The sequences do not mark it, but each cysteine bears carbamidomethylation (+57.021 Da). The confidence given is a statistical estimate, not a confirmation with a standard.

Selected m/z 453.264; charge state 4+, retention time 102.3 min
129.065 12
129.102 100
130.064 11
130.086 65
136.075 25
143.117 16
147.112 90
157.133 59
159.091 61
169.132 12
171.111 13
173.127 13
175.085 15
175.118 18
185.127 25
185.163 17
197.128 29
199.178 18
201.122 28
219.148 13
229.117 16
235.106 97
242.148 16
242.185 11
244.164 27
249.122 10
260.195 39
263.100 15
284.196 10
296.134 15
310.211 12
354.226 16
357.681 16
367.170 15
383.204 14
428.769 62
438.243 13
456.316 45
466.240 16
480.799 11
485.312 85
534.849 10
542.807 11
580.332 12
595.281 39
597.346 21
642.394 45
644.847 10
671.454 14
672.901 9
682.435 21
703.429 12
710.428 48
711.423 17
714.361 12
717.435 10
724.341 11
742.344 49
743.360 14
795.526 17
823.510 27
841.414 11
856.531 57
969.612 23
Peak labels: 129.065 is b2, 129.102 is y1-H2O, 130.086 is y1-NH3, 147.112 is y1, 175.085 is b4-H2O^2, 242.185 is y2-H2O, 260.195 is y2, 296.134 is int(GTH), 367.170 is b4, 428.769 is y8^2, 438.243 is a5, 466.240 is b5, 485.312 is y9^2, 534.849 is y10^2, 580.332 is y16^3, 595.281 is b6, 671.454 is y6, 672.901 is y12^2, 724.341 is b7-H2O, 742.344 is b7, 841.414 is b8, 856.531 is y8, 969.612 is y9
Putative IDs: {"AGTHVEFVLGQIRAALK": "99%"}
Mods: none
Elemental formula: C82H136N24O22
Monoisotopic mass: 1809.0261 Da
Intensity explained: 46%
Measured neutral mass: 1809.027 Da
Stretches of unproven order: T3-H4, G10-Q11, I12-A15

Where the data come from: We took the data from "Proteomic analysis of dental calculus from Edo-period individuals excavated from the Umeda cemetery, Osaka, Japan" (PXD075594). Calculus (<10 mg) decalcified with EDTA (Tryps-IN protocol); EDTA supernatant and washed pellet fractions digested with trypsin and Lys-C, C18 StageTip cleanup; LC-MS/MS on Orbitrap Q Exactive Plus. Sample conditions: organism: Homo sapiens; material: dental calculus (archaeological). The protease here was trypsin. Precursors were fragmented using HCD; instrument: Q Exactive Plus.